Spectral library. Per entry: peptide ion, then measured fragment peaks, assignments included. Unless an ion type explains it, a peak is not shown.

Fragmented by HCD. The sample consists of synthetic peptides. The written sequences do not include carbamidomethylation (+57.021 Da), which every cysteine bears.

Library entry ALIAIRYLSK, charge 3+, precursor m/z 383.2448
129.102 12 y1-H2O
130.086 10 y1-NH3
136.076 5 immonium Y
147.113 13 y1
157.134 83 a2
173.128 3 int(LS-CO)
185.128 27 b2
199.180 10 int(LI-CO)
201.124 1 int(LS)
216.134 5 y2-H2O
227.176 3 int(LI)
234.145 16 y2
298.212 2 b3
341.229 1 int(AIR)
347.229 1 y3
390.242 8 y6++
416.755 2 y7-H2O++
425.761 54 y7++
454.314 4 int(IAIR)
473.297 4 y8-H2O++
482.303 100 y8++
504.290 2 int(AIRY)
510.292 2 y4
538.845 9 y9++
649.369 2 y5-NH3
666.393 5 y5
761.470 2 y6-H2O
779.477 14 y6
832.503 4 y7-H2O
850.515 27 y7
Conf.: 0.99

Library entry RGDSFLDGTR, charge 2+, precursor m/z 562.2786
112.087 5 immonium R-NH3
120.081 7 immonium F
158.092 8 y1-NH3
159.077 4 int(GT)
175.119 19 y1
201.123 16 int(LD-CO)
229.118 14 int(LD)
259.139 3 y2-NH3
312.129 3 b3-NH3
316.161 5 y3-NH3
329.156 34 b3
333.188 100 y3
416.185 3 b4
553.764 68 precursor-NH3++
648.345 6 a6
676.343 11 b6
708.361 3 y6
774.340 13 b7-NH3
791.368 69 b7
795.399 24 y7
848.392 6 b8
910.422 4 y8
949.436 6 b9
967.446 11 y9
Conf.: 0.99

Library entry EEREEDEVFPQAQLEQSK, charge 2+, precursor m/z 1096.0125
234.144 3 y2
344.190 1 y3-H2O
362.202 5 y3
415.192 1 b3
491.244 2 y4
604.319 3 y5
673.277 3 b5
732.391 2 y6
788.311 13 b6
803.429 3 y7
850.881 1 b14++
917.342 2 b7
966.987 4 y16++
1010.523 1 y9-H2O
1016.422 8 b8
1022.942 5 b17++
1028.541 21 y9
1031.503 8 y17++
1087.010 100 precursor-H2O++
1145.481 2 b9-H2O
1163.488 22 b9
1175.594 7 y10
1388.613 2 b11
1403.703 8 y12
1587.720 1 b13
1829.833 3 b15
Conf.: 0.99